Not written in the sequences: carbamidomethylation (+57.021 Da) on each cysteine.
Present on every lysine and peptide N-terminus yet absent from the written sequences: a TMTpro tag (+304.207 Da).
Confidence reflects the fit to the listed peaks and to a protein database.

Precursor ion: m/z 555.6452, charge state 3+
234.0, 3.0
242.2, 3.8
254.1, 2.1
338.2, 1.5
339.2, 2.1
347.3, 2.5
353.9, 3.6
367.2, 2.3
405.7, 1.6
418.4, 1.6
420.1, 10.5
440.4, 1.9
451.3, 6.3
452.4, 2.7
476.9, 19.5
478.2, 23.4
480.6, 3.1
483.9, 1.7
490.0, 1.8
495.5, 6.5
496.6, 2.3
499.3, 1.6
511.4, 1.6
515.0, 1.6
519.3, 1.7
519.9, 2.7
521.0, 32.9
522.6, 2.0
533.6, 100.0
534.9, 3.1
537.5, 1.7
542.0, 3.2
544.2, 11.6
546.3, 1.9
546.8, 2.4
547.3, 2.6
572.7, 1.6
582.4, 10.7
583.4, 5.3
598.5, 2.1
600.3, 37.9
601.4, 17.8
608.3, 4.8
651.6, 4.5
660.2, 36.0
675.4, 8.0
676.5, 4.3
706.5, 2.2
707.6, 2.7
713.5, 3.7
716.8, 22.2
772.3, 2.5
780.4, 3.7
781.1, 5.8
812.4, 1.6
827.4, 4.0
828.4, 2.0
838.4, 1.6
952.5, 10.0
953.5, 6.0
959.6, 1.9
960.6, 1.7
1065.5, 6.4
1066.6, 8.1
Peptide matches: {"LQEYNIPGVIQS": "90%"}
Mods: only the fixed ones
Molecular formula: C69[13C]7H122N16[15N]2O23
Calculated mass: 1663.9106 Da
Precursor mass error: +1.9 ppm
Bond coverage: 6 of 11
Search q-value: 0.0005
Protein: Phosphatidate cytidylyltransferase 2 (Cds2, Q99L43)
Taxon: Mus musculus
Measured neutral mass: 1663.914 Da
Cleavage: one end was not made by the enzyme
Residues the ladder does not order: L1-E3, P7-V9, Q11-S12
Fragment annotation: b6++ 533.6, y6 600.3, b9++ 660.2, b10++ 716.8, b5++ 476.9, y6 isotope 601.4, b4++ 420.1, b5 952.5, b3 675.4, b6 1065.5, b5 isotope 953.5, b3 isotope 676.5, y8 827.4, y7 713.5, y3 347.3, y8 isotope 828.4, b4 838.4

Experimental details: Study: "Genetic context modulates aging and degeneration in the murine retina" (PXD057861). The sample comes from Mus musculus. Experimental condition: material: retina; mixed conditions: nine mouse strains at 4, 12 and 18 months, both sexes, plus pooled carrier channel. Digested with trypsin. Instrument: Orbitrap Eclipse; fragmentation: CID. Expect fragment mass errors of up to 0.5 m/z.